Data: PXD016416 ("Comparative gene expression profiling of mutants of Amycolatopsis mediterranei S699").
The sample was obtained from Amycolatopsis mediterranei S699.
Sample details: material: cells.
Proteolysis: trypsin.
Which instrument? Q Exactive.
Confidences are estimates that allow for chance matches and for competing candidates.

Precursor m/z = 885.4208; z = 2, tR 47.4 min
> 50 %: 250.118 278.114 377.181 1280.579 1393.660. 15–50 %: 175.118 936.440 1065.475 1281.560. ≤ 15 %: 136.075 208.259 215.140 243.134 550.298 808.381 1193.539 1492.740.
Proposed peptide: NYVLSQEGAEEFLDR (0.99)
Modifications: none | Formula: C77H116N20O28 | Monoisotopic mass: 1768.8268 Da | Matched intensity: 91% | Taxon: Amycolatopsis mediterranei | Neutral mass: 1768.827 Da | Order not shown by the fragments: N1-Y2, G8-A9, F12-D14
Labelled peaks:
  136.075 imm. Y
  175.118 y1
  250.118 a2
  278.114 b2
  377.181 b3
  550.298 y4
  808.381 y6
  936.440 y8
  1065.475 y9
  1193.539 y10
  1280.579 y11
  1393.660 y12
  1492.740 y13